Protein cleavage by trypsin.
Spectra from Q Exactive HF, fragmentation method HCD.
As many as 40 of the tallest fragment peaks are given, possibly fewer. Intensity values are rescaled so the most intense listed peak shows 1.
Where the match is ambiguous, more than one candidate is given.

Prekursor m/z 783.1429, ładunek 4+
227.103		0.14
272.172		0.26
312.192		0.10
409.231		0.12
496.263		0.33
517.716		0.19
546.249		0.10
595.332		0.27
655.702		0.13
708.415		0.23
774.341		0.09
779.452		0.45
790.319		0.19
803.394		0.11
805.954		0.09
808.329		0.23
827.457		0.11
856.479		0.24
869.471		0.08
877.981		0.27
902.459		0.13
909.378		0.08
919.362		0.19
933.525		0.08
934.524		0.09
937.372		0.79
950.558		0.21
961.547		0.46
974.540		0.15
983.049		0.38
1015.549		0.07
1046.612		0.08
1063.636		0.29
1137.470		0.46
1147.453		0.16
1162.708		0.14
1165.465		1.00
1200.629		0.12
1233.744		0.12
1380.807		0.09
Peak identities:
EP internal: 227.103
y2+: 272.172
PLT internal: 312.192
y3+: 409.231
y4+: 496.263
b8++: 517.716
b4-H2O+: 546.249
y5+: 595.332
y18+++: 655.702
y6+: 708.415
y7+: 779.452
b6-H2O+: 790.319
b6+: 808.329
y15++: 827.457
y16-NH3++: 869.471
y16++: 877.981
a7+: 909.378
b7-H2O+: 919.362
y8-NH3+: 933.525
y17++: 934.524
b7+: 937.372
y8+: 950.558
y18-NH3++: 974.540
y18++: 983.049
y9-NH3+: 1046.612
y9+: 1063.636
a9+: 1137.470
b9-H2O+: 1147.453
y10+: 1162.708
b9+: 1165.465
y11+: 1233.744
y12+: 1380.807
Best match: EMFREDEPMPLTSGEFAVLK(+43.01)ALVSHPR (prob. 0.90)
PTMs: carbamylation on K20
Molecular formula: C138H217N37O42S2
Mass error: +0.1 ppm
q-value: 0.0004
Neutral mass: 3128.542 Da